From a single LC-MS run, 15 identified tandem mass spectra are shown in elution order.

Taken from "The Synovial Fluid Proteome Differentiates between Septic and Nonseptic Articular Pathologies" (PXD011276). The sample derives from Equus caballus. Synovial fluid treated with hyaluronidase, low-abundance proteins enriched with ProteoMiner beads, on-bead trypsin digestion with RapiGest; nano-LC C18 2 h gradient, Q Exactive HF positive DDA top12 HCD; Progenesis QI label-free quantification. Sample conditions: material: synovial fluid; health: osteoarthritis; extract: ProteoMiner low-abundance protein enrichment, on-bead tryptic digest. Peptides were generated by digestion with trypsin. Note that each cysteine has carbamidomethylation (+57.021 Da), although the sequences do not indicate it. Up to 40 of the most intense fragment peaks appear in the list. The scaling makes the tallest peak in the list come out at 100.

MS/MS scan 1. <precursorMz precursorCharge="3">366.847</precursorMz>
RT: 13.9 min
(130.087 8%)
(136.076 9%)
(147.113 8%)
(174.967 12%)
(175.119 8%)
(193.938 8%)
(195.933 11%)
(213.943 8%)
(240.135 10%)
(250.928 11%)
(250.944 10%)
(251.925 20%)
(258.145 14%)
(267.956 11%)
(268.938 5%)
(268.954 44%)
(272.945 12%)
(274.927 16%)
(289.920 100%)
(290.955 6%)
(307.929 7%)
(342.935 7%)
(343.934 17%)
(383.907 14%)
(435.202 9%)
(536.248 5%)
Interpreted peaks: y1 = 147.11, y3 = 435.20, y4 = 536.25, b2 = 258.15, y1-NH3 = 130.09, b2-H2O = 240.14
Ranked matches: {"KEFSATCQK": "90%"}
Modified residues: only the fixed ones; Molecular formula: C46H75N13O16S; Theoretical neutral mass: 1097.5175 Da; Order not shown by the fragments: K1-E2, F3-A5, C7-Q8

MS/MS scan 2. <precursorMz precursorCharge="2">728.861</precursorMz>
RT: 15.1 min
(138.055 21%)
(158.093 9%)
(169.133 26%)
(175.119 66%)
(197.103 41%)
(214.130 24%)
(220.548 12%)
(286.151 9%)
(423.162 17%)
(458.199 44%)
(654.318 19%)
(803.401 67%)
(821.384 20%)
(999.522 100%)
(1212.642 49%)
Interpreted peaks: y1 = 175.12, y7 = 803.40, y9 = 999.52, y11 = 1212.64, b4 = 458.20, b6 = 654.32, y1-NH3 = 158.09, y2-NH3 = 286.15, b8-NH3 = 821.38, int. GR = 214.13
Ranked matches: {"EDGRPVPSSTQQR": "90%"}
Modified residues: none; Molecular formula: C58H97N21O23; Theoretical neutral mass: 1455.7066 Da; Order not shown by the fragments: E1-D2, G3-R4, P5-V6, P7-Q12

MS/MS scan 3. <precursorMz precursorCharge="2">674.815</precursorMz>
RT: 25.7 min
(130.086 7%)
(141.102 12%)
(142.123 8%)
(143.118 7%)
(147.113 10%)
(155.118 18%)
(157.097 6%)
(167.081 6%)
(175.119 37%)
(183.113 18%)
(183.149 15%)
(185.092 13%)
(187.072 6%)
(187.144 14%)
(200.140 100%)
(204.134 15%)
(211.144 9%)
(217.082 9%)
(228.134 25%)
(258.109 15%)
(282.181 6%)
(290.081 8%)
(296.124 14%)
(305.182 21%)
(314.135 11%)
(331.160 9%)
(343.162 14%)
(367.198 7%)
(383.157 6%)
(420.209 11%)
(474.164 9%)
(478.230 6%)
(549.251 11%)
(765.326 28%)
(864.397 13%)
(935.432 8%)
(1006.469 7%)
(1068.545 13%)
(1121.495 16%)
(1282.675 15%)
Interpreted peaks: y1 = 147.11, y2 = 204.13, y3 = 305.18, y4 = 420.21, y5 = 549.25, y7 = 765.33, y8 = 864.40, y9 = 935.43, y10 = 1006.47, y11 = 1121.50, b2 = 228.13, b3 = 343.16, y1-NH3 = 130.09, a2 = 200.14, int. DA = 187.07, int. SE = 217.08, int. DAA = 258.11
Ranked matches: {"NIDAAVSEEDTGK": "99%"}
Modified residues: none; Molecular formula: C54H89N15O25; Theoretical neutral mass: 1347.6154 Da; Order not shown by the fragments: N1-I2, S7-E8

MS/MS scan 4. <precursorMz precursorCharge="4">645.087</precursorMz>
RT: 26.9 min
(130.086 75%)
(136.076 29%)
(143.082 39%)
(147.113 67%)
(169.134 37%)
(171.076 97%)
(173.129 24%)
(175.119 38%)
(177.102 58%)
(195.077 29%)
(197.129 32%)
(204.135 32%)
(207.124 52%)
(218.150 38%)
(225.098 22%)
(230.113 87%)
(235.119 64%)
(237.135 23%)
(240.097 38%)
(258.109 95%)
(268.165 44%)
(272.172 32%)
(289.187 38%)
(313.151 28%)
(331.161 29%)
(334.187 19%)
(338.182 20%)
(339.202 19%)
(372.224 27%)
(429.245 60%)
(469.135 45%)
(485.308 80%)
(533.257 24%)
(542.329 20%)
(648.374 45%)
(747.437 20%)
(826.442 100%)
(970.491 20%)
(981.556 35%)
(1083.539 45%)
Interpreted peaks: y1 = 147.11, y2 = 218.15, y3 = 289.19, y5 = 485.31, y6 = 648.37, y7 = 747.44, y9 = 981.56, b2 = 230.11, b3 = 331.16, y1-NH3 = 130.09, b3-H2O = 313.15, int. PVA = 268.17, int. VPH = 334.19, int. TVH = 338.18, int. PVAA = 339.20, immonium Y = 136.08
Ranked matches: {"TQTVHSTYSHQQVVPHVYPVAAK": "90%"}
Modified residues: none; Molecular formula: C116H177N33O34; Theoretical neutral mass: 2576.3136 Da; Order not shown by the fragments: T1-Q2, V4-V14, P15-H16, P19-V20

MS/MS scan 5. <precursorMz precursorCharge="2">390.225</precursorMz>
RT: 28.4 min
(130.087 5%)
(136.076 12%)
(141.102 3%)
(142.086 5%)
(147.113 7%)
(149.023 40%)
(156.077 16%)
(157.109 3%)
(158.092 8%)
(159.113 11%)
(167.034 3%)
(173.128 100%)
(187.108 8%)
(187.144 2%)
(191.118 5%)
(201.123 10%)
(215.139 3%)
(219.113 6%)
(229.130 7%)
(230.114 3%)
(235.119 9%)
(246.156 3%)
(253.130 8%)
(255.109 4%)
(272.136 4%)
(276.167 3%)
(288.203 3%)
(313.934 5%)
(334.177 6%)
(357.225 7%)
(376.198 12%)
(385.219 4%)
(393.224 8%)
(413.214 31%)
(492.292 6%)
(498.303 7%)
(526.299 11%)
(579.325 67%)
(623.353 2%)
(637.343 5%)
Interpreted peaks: y2 = 246.16, y3 = 393.22, y4 = 492.29, y5 = 579.33, b2 = 201.12, y1-H2O = 157.11, y1-NH3 = 158.09, y2-NH3 = 229.13, y3-NH3 = 376.20, a2 = 173.13, int. VS-CO = 159.11, int. VS = 187.11, int. FA-CO = 191.12, int. FA = 219.11, int. SVF = 334.18
Ranked matches: {"TVSVFAR": "95%"}
Modified residues: none; Molecular formula: C35H58N10O10; Theoretical neutral mass: 778.4337 Da; Order not shown by the fragments: T1-V2, A6-R7

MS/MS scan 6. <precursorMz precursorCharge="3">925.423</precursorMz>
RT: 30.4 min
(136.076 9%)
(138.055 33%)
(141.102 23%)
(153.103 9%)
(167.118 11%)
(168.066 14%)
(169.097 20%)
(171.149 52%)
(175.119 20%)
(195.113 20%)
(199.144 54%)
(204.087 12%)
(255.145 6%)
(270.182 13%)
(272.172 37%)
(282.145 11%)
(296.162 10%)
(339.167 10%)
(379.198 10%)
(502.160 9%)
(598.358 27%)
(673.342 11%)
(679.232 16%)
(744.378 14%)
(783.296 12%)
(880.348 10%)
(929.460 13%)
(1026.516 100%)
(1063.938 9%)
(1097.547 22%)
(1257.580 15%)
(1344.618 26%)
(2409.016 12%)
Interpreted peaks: y1 = 175.12, y2 = 272.17, y5 = 673.34, y6 = 744.38, y8 = 929.46, y9 = 1026.52, y10 = 1097.55, y11 = 1257.58, y12 = 1344.62, y19 2+ = 1063.94, b2 = 199.14, b3 = 270.18, y2-NH3 = 255.15, a2 = 171.15, int. AP-CO = 141.10, int. PP-CO = 167.12, int. AP = 169.10, int. PP = 195.11, int. PPS = 282.15, int. PPPS = 379.20, int. PCED = 502.16
Ranked matches: {"VVAPPPSPCEDGSHSCAPGQAQCIPR": "90%"}
Modified residues: only the fixed ones; Molecular formula: C114H180N36O39S3; Theoretical neutral mass: 2773.2371 Da; Order not shown by the fragments: P4-S7, P8-H14, G19-Q20, Q22-I24

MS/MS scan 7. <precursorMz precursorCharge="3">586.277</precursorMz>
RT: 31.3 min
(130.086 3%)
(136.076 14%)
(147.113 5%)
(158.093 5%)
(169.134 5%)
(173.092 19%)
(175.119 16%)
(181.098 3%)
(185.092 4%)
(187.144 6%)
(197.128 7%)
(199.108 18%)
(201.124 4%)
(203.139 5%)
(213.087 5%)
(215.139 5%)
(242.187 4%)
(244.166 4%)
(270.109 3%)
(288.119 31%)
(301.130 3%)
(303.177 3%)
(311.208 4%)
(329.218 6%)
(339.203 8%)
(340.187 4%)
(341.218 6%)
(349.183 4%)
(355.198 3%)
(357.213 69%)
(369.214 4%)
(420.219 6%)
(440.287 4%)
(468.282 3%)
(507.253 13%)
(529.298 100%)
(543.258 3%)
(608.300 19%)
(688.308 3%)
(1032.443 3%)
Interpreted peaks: y1 = 175.12, y3 = 349.18, y4 = 420.22, y5 = 507.25, y6 = 608.30, b4 = 543.26, y1-NH3 = 158.09, b5-H2O = 688.31, b9-H2O = 1032.44, a2 = 215.14, immonium Y = 136.08
Ranked matches: {"ELYHYADSAVTSASSR": "90%"}
Modified residues: none; Molecular formula: C75H113N21O28; Theoretical neutral mass: 1755.8064 Da; Order not shown by the fragments: E1-H4, Y5-V10

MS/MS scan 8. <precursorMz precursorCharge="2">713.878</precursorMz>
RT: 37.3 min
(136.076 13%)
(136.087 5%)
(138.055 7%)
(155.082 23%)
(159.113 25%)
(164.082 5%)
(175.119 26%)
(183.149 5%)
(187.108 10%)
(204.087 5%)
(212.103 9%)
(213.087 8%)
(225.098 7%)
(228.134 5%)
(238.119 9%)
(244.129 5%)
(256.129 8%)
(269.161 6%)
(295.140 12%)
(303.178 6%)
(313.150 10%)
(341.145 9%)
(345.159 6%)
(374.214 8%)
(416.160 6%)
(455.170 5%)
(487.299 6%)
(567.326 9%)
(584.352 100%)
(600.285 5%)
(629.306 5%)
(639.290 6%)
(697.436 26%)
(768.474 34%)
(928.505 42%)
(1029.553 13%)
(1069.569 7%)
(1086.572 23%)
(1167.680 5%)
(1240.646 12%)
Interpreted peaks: y1 = 175.12, y2 = 303.18, y3 = 374.21, y4 = 487.30, y5 = 584.35, y6 = 697.44, y7 = 768.47, y8 = 928.51, y9 = 1029.55, y10 = 1086.57, y12 = 1240.65, b2 = 187.11, b3 = 244.13, y5-NH3 = 567.33, a2 = 159.11, int. GP = 155.08, int. GPG = 212.10, int. PGT-H2O = 238.12, int. PGT = 256.13, int. GPGT = 313.15, int. CAL = 345.16, int. PGTC = 416.16, int. PGTCAL = 600.29
Ranked matches: {"SVGPGTCALPLAQR": "99%"}
Modified residues: only the fixed ones; Molecular formula: C60H103N19O19S; Theoretical neutral mass: 1425.7398 Da; Order not shown by the fragments: S1-V2

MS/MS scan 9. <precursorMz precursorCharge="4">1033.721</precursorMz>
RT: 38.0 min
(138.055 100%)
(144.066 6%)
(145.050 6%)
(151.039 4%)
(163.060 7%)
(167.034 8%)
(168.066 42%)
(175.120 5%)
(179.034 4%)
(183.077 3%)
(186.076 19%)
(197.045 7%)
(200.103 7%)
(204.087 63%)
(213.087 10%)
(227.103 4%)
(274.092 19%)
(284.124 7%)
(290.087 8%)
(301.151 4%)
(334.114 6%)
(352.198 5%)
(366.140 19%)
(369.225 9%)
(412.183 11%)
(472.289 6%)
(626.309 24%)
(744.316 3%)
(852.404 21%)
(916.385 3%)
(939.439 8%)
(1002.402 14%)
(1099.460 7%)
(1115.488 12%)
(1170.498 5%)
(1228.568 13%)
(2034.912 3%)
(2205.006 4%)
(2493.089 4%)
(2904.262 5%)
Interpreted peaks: y1 = 175.12, y3 = 369.23, y5 = 626.31, y7 = 852.40, y8 = 939.44, y9 = 1099.46, y10 = 1170.50, y17 = 2034.91, y19 = 2205.01, y21 = 2493.09, y25 = 2904.26, b2 = 200.10, b7 = 744.32, b9 = 1002.40, b10 = 1115.49, b11 = 1228.57, y3-NH3 = 352.20, b2-NH3 = 183.08, int. PDA = 284.12, int. PDAQ = 412.18
Ranked matches: {"AQGEDKDEEILPDAQCQGLPRPEQQEACSPEPCPPR": "90%"}
Modified residues: only the fixed ones; Molecular formula: C169H267N51O64S3; Theoretical neutral mass: 4130.8368 Da; Order not shown by the fragments: A1-Q2, G3-D7, P12-Q15, C16-Q17, G18-L19, P20-E26, P30-E31, P32-C33

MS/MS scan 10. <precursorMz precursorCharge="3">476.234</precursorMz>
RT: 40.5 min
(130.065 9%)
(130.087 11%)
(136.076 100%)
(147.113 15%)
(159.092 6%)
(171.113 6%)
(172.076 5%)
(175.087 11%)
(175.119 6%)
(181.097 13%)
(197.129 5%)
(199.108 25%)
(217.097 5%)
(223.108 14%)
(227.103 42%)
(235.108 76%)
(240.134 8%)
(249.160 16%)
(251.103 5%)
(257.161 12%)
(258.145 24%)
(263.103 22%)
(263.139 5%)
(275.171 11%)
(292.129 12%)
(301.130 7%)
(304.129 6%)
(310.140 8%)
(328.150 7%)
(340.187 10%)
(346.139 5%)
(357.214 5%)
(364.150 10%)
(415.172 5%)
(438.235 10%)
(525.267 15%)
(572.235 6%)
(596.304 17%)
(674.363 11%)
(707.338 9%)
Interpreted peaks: y1 = 147.11, y2 = 275.17, y3 = 438.24, y4 = 525.27, y4 2+ = 263.14, y5 = 596.30, b2 = 263.10, b3 = 364.15, y1-NH3 = 130.09, y2-H2O = 257.16, y2-NH3 = 258.15, y6-NH3 = 707.34, b3-H2O = 346.14, b5-H2O = 572.24, a2 = 235.11, int. TP-CO = 171.11, int. TP-H2O = 181.10, int. TP = 199.11, int. SY-CO = 223.11, int. PE = 227.10, int. SY = 251.10, int. YQ = 292.13, int. TPE-H2O = 310.14, int. TPE = 328.15, int. PEL = 340.19, immonium Y = 136.08
Ranked matches: {"DFTPELQASYQK": "99%"}
Modified residues: none; Molecular formula: C64H95N15O22; Theoretical neutral mass: 1425.6776 Da; Order not shown by the fragments: D1-F2, P4-Q7

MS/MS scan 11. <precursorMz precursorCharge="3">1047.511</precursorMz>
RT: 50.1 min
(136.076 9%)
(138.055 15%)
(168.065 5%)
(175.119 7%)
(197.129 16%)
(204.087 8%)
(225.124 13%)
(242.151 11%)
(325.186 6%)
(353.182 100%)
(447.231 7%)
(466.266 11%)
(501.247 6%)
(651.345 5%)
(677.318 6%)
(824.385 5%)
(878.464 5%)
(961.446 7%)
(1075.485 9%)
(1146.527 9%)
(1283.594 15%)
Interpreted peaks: y1 = 175.12, y5 = 447.23, y7 = 677.32, y8 = 824.39, y9 = 961.45, y10 = 1075.49, y11 = 1146.53, y12 = 1283.59, b2 = 225.12, b3 = 353.18, b4 = 466.27, b6 = 651.35, a2 = 197.13, a3 = 325.19, int. LQ = 242.15, immonium Y = 136.08
Ranked matches: {"[Gln->pyro-Glu]-QLQLQGGSGLNTGSALSYVHANHFTEAGGSR": "90%"}
Modified residues: cyclisation to pyroglutamate on the N-terminus; Molecular formula: C134H206N42O46; Theoretical neutral mass: 3139.5071 Da; Order not shown by the fragments: Q1-L2, Q5-G6, G7-V19, T25-E26, A27-S30

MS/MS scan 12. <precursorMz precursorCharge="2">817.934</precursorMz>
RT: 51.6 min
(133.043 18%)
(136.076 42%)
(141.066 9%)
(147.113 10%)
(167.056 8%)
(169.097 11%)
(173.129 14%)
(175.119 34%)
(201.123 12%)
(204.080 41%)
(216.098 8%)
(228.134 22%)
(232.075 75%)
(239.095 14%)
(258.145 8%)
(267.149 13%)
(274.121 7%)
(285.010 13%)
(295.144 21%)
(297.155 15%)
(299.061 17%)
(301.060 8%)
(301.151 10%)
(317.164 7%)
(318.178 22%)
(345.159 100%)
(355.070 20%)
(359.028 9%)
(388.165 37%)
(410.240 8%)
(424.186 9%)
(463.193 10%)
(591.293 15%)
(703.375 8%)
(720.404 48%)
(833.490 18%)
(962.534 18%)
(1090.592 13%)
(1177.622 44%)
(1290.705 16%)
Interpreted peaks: y1 = 175.12, y6 = 720.40, y7 = 833.49, y8 = 962.53, y9 = 1090.59, y10 = 1177.62, y11 = 1290.71, b2 = 232.08, b3 = 345.16, y6-NH3 = 703.38, a1 = 133.04, a2 = 204.08, a3 = 317.16, int. PA = 169.10, int. LS-CO = 173.13, int. LS = 201.12, int. SQ = 216.10, immonium Y = 136.08
Ranked matches: {"CALLSQEIPAITYR": "99%"}
Modified residues: only the fixed ones; Molecular formula: C72H119N19O22S; Theoretical neutral mass: 1633.8498 Da; Order not shown by the fragments: C1-A2, P9-Y13

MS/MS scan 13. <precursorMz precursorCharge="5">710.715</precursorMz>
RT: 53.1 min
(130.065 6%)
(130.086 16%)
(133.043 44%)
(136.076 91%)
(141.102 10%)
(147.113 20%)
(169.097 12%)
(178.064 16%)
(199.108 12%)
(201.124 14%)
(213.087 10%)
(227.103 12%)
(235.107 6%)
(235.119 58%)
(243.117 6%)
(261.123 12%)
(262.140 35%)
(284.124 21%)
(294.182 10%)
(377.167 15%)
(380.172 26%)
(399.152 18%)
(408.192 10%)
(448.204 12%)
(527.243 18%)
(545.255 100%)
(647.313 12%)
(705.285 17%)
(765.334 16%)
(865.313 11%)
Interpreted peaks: y1 = 147.11, y2 = 262.14, y3 = 377.17, y4 = 448.20, y6 = 705.29, y7 = 865.31, b2 = 235.12, b4 = 545.26, b6 = 765.33, y1-NH3 = 130.09, b3-H2O = 380.17, b4-H2O = 527.24, int. PA-CO = 141.10, int. PA = 169.10, int. PE-CO = 199.11, int. PE = 227.10, int. PY = 261.12, int. GPE = 284.12, int. PADD = 399.15, int. PYF = 408.19, immonium C(cam) = 133.04, immonium Y = 136.08
Ranked matches: {"HPYFYGPELLFHAEEYKADFTECCPADDK": "90%"}
Modified residues: only the fixed ones; Molecular formula: C162H221N37O50S2; Theoretical neutral mass: 3548.5329 Da; Order not shown by the fragments: H1-P2, Y3-F4, Y5-G6, P7-E22, C24-P25

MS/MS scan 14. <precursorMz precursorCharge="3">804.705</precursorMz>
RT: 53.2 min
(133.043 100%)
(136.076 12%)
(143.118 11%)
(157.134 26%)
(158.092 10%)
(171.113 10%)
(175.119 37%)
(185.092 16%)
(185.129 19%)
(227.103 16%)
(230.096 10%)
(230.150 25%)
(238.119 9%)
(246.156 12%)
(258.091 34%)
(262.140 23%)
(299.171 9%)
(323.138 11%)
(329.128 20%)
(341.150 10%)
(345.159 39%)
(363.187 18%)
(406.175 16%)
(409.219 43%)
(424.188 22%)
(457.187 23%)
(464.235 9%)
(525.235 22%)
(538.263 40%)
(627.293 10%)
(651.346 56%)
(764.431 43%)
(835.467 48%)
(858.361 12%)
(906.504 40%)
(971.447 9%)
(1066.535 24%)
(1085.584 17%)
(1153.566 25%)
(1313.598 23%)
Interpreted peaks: y1 = 175.12, y2 = 246.16, y3 = 409.22, y4 = 538.26, y5 = 651.35, y6 = 764.43, y7 = 835.47, y8 = 906.50, y9 = 1066.54, y10 = 1153.57, y11 = 1313.60, b2 = 185.13, b3 = 345.16, b8 = 858.36, b9 = 971.45, y1-NH3 = 158.09, a2 = 157.13, int. GL-CO = 143.12, int. GL = 171.11, int. CP-CO = 230.10, int. CP = 258.09, int. QGL = 299.17, int. PCA = 329.13, int. PCAQ = 457.19, int. PCAQGL = 627.29, immonium C(cam) = 133.04, immonium Y = 136.08
Ranked matches: {"ALCPCAQGLQCSCAALLEYAR": "99%"}
Modified residues: only the fixed ones; Molecular formula: C99H162N30O32S4; Theoretical neutral mass: 2411.0854 Da; Order not shown by the fragments: A1-L2, P4-G8

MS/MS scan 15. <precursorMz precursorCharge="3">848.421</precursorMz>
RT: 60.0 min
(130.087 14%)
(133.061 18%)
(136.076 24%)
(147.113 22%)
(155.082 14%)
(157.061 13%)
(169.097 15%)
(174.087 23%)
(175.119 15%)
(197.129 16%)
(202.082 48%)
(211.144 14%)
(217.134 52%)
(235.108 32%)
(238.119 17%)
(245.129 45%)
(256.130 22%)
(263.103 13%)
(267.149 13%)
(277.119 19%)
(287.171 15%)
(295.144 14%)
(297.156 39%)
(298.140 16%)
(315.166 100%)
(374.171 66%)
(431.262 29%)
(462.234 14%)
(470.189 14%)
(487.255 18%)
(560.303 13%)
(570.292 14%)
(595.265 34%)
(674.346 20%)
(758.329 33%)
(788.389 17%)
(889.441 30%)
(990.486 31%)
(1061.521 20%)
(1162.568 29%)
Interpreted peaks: y1 = 147.11, y4 = 431.26, y5 = 560.30, y6 = 674.35, y7 = 788.39, y8 = 889.44, y9 = 990.49, y10 = 1061.52, y11 = 1162.57, b2 = 202.08, b3 = 315.17, b4 = 462.23, y1-NH3 = 130.09, b3-H2O = 297.16, b3-NH3 = 298.14, a2 = 174.09, a3 = 287.17, int. PF-CO = 217.13, int. FS = 235.11, int. PF = 245.13, int. FF-CO = 267.15, int. FE = 277.12, int. FF = 295.14, int. PFE = 374.17, int. PFEI = 487.26
Ranked matches: {"NSLFFSAQPFEITATTNNEGNLK": "99%"}
Modified residues: none; Molecular formula: C113H171N29O38; Theoretical neutral mass: 2542.2340 Da; Order not shown by the fragments: N1-S2, F5-I12, G20-L22